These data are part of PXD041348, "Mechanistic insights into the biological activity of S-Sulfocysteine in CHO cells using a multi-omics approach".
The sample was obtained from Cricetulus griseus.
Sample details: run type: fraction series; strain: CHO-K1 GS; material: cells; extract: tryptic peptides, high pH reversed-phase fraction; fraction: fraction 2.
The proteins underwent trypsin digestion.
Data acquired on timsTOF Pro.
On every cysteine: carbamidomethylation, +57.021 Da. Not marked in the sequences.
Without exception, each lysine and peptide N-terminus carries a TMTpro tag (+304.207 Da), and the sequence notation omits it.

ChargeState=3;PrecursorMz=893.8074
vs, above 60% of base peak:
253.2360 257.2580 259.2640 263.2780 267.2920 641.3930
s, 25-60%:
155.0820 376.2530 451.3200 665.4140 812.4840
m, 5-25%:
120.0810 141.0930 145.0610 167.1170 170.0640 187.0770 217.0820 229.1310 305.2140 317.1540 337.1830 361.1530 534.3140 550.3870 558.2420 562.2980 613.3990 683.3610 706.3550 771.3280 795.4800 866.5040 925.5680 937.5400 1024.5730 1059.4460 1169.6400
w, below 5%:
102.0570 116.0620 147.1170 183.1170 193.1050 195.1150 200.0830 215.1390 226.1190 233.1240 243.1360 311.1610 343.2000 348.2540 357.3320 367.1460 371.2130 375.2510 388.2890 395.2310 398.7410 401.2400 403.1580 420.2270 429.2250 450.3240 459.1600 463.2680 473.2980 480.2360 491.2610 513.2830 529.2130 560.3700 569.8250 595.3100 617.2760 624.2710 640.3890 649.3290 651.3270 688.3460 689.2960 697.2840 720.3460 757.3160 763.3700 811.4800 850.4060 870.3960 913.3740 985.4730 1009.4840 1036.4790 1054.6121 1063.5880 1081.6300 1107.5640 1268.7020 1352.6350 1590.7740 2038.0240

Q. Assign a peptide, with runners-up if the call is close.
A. APPAPGAASGGSGEVDELFDVK
Conf.: near certain, 99%

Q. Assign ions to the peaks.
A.
ion	m/z
y1	451.3200
y2	550.3870
y3	665.4140
y4	812.4840
y5	925.5680
y6	1054.6121
y7	1169.6400
y8	1268.7020
b1	376.2530
b2	473.2980
b4	641.3930
b7	866.5040
b8	937.5400
b9	1024.5730
b10-H2O	1063.5880
a1	348.2540
a4	613.3990
internal APG	226.1190
internal PPAPGA	491.2610
immonium F	120.0810
whole tag	305.2140

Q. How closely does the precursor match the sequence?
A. The error is -1.7 ppm, given a calculated m/z of 893.8089.